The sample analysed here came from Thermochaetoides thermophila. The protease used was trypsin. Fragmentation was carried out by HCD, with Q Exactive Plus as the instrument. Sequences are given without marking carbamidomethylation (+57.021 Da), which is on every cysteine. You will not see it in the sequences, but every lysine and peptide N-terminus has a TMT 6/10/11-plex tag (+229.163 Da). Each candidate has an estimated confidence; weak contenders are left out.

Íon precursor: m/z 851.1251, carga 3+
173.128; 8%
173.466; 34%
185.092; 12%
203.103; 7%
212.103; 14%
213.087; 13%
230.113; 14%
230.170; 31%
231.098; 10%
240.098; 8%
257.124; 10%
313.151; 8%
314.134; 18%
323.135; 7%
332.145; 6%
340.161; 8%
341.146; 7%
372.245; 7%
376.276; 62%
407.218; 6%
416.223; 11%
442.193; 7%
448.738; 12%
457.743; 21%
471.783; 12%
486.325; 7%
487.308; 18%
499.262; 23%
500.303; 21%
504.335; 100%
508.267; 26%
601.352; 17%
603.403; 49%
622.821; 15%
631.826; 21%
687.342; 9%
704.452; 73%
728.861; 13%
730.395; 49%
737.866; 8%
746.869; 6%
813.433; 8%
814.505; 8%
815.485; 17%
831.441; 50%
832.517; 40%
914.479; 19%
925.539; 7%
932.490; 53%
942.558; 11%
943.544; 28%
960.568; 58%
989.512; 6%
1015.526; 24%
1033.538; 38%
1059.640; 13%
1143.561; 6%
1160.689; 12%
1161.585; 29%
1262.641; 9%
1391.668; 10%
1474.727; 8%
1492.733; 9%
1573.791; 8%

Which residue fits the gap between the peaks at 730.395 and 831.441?
Spacing 101.046 -> threonine (T), residue mass 101.048.

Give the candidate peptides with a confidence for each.
AAQTETTTQTETVQQTVQK (confident)

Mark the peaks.
internal TT-H2O 185.09, internal TT 203.10, internal QT-H2O 212.10, internal TE-H2O 213.09, internal QT 230.11, cleaved tag 230.17, internal TE 231.10, internal QQ 257.12, internal TET-H2O 314.13, internal TET 332.15, b2 372.25, y1 376.28, y6-H2O²⁺ 471.78, y2-H2O 486.33, y2-NH3 487.31, b3 500.30, y2 504.34, b4 601.35, y3 603.40, y4 704.45, b5 730.40, b6-H2O 813.43, y5-H2O 814.51, y5-NH3 815.49, b6 831.44, y5 832.52, b7-H2O 914.48, b7 932.49, y6-H2O 942.56, y6-NH3 943.54, y6 960.57, b8-H2O 1015.53, b8 1033.54, y7 1059.64, y8 1160.69, b9 1161.59, b10 1262.64, b12-H2O 1474.73, b12 1492.73, b13-H2O 1573.79

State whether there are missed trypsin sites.
Missed cleavages: none.

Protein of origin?
ABC1 atypical kinase-like domain-containing protein (CTHT_0067700, G0SGV4, Chaetomium thermophilum), residues 103 to 121.